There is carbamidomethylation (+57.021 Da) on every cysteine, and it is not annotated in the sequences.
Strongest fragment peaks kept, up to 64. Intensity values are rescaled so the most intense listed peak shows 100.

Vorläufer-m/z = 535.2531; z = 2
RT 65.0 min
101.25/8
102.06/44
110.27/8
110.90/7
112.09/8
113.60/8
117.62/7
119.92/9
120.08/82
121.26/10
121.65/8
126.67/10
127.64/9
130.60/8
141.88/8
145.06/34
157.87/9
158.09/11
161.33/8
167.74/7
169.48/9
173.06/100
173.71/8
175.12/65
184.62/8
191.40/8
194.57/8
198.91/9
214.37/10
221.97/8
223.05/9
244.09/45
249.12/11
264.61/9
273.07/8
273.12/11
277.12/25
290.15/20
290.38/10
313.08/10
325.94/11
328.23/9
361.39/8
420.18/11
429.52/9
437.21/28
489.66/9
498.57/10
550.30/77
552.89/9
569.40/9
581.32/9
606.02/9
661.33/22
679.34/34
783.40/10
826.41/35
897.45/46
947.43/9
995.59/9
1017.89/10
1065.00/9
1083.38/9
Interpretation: [Carbamyl]-EAFELFDR, 0.99
Mods: carbamylation on the N-terminus
Formula: C48H68N12O16
Calculated mass: 1068.4876 Da
Precursor mass error: +3.8 ppm
Share of listed intensity explained: 65%
Observed mass: 1068.492 Da
Fragment matches:
102.06  immonium E
112.09  immonium R-NH3
120.08  immonium F
145.06  a1
158.09  y1-NH3
173.06  b1
175.12  y1
244.09  b2
249.12  internal FE-CO
273.12  y2-NH3
277.12  internal FE
290.15  y2
420.18  y3-NH3
437.21  y3
550.30  y4
661.33  y5-H2O
679.34  y5
826.41  y6
897.45  y7

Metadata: Organism of origin: Homo sapiens. Conditions of this sample: clinical group: histologically normal; time: adult; material: esophagus; extract: basic reversed-phase peptide fractionation; method: basic reversed-phase fractionation, LTQ Orbitrap Velos; fraction: 11. The proteins were cleaved with trypsin. Method used for fragmentation: HCD.